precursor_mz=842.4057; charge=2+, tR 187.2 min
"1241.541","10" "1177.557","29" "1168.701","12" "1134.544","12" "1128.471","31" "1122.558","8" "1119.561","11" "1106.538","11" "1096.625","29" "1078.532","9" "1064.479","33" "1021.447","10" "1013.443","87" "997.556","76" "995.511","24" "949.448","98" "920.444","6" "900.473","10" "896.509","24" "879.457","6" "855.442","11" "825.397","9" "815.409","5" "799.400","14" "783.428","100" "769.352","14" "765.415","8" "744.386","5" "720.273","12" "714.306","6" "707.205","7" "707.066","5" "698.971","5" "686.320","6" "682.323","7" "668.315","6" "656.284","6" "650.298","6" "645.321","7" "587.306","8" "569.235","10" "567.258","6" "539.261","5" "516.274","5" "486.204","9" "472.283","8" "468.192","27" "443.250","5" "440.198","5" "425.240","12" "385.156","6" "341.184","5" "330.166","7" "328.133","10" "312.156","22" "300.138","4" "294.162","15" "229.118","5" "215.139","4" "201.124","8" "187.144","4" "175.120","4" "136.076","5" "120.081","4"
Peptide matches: {"EVTLIDPM[Oxidation]SLC[Carbamidomethyl]DFK": "99%"}
Mods: oxidation on M8 and carbamidomethylation on C11
Molecular formula: C73H118N16O25S2
Intensity explained: 36%
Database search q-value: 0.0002
Protein's organism: Toxoplasma gondii
Fragment annotation: 949.448 -> y8-CH4SO, 1013.443 -> y8, 1128.471 -> y9, 1177.557 -> y10-CH4SO, 312.156 -> b3-H2O, 769.352 -> y6, 720.273 -> internal-PM[Oxidation]SLC[Carbamidomethyl]D, 425.240 -> b4-H2O, 569.235 -> y4, 201.124 -> a2, 682.323 -> y5, 330.166 -> b3, 229.118 -> b2, 443.250 -> b4, 120.081 -> imm. F
Apparently also in the isolation window: LLFQHC[Carbamidomethyl]PVIEITTDDVEGGPTGK (3+, m/z 842.76): 516.274 -> y6, 645.321 -> y7, 744.386 -> y8, 995.511 -> b8

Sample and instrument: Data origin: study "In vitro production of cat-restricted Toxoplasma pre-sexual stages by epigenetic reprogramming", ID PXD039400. Species in the dataset: Homo sapiens and Toxoplasma gondii RH. Sample conditions: strain: RH AP2XII-1 mAID / AP2XI-2 mAID; material: infected human foreskin fibroblast cells; genotype: AP2XII-1 and AP2XI-2 conditional double knockdown (auxin-inducible degron); treatment: indole-3-acetic acid (AP2 depletion); time: 48 h; medium: DMEM with 10% fetal bovine serum. Proteolytic enzyme: trypsin. Measurements were performed with Q Exactive HF as the instrument.